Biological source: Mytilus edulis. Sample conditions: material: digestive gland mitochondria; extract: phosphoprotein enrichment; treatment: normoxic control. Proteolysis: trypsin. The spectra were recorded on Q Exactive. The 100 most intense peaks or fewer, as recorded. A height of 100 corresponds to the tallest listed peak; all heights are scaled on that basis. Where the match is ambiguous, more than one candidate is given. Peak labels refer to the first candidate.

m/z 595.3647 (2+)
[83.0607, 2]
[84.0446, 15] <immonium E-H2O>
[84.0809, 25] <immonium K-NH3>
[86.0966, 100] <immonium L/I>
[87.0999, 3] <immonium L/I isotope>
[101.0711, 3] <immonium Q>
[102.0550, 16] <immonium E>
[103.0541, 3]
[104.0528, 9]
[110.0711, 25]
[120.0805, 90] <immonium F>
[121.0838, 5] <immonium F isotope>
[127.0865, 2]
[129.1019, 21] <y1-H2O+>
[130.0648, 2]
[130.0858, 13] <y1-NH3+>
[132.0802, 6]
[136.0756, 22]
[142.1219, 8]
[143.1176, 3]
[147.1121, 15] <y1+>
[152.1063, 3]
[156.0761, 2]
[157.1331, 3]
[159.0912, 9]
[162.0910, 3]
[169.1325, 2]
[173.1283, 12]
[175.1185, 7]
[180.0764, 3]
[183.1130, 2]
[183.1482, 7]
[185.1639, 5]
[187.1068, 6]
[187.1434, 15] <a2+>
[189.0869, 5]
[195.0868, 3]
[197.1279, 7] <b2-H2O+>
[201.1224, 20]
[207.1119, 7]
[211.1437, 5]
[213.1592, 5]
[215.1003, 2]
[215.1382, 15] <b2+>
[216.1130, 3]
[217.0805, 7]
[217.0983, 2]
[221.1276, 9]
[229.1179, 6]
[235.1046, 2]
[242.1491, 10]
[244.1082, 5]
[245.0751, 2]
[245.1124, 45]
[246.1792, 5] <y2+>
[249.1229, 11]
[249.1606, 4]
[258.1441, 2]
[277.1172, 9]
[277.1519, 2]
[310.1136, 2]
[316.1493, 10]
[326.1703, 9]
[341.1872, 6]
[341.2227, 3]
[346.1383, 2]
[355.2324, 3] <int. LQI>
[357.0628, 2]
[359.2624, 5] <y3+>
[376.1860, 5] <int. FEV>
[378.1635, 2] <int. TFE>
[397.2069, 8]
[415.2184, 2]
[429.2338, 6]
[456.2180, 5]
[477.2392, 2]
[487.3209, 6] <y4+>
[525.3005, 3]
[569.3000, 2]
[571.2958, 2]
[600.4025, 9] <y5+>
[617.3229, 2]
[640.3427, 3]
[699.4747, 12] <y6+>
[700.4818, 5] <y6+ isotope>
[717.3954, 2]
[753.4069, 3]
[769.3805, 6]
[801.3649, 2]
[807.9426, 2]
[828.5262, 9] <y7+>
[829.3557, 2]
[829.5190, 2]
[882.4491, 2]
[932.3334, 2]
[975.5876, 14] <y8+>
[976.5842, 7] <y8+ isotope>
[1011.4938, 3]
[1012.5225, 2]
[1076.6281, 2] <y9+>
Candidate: LTFEVLQIVK
How sure: 99%
Molecular formula: C57H96N12O15
Error: +2.6 ppm
Intensity explained: 51%
Source protein: Signal recognition particle subunit SRP68 (MEDL_1877, A0A8S3PSR4)
Protein positions: 35-44
Organism: Mytilus edulis